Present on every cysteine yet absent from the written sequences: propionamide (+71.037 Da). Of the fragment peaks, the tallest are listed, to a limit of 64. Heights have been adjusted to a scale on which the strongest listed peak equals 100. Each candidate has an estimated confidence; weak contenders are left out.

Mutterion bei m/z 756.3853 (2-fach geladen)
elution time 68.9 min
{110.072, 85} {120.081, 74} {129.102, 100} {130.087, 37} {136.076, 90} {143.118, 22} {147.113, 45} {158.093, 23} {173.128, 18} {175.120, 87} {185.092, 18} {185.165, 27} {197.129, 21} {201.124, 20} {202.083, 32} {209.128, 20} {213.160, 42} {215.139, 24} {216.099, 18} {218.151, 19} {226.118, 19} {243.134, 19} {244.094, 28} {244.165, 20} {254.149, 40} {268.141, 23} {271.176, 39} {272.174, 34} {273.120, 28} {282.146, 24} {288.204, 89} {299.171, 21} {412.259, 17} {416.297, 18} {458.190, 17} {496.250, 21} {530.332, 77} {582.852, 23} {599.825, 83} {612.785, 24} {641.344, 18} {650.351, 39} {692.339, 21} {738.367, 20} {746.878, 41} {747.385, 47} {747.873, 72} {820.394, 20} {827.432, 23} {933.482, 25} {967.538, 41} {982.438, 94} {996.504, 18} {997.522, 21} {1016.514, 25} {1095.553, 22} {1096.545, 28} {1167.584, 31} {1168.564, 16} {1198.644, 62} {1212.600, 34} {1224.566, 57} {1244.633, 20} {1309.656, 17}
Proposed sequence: [Gln->pyro-Glu]-QRVESHFDLELR, very likely
Mods: cyclisation to pyroglutamate on the N-terminus
Molecular formula: C66H102N20O21
Precursor mass error: +2.1 ppm
Intensity explained: 37%
Bond coverage: 5 of 11
Source protein: Pre-mRNA-processing-splicing factor 8 (PRPF8, Q6P2Q9)
Position in protein: 675-686
Taxon: Homo sapiens
Measured neutral mass: 1510.756 Da
Stretches of unproven order: Q1-R2, V3-E4, S5-D8, L9-E10
Identified fragments: {"110.07": "imm(H)", "120.08": "imm(F)", "158.09": "y(1)-NH3", "175.12": "y(1)", "268.14": "b(2)", "271.18": "y(2)-NH3", "288.20": "y(2)", "496.25": "b(4)", "530.33": "y(4)", "612.79": "b(10) 2+", "747.39": "precursor-H2O 2+", "747.87": "precursor-NH3 2+", "982.44": "b(8)", "1016.51": "y(8)", "1224.57": "b(10)", "1244.63": "y(10)"}

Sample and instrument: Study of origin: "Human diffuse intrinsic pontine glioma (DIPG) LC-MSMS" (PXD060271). Organism(s): Homo sapiens. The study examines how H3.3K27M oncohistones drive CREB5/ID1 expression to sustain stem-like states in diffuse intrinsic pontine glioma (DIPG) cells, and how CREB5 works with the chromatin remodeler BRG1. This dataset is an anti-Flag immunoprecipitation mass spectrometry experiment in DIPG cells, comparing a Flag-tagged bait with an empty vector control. Enzymatic digestion was performed using trypsin. The instrument in this experiment was Q Exactive HF; ions were fragmented by HCD.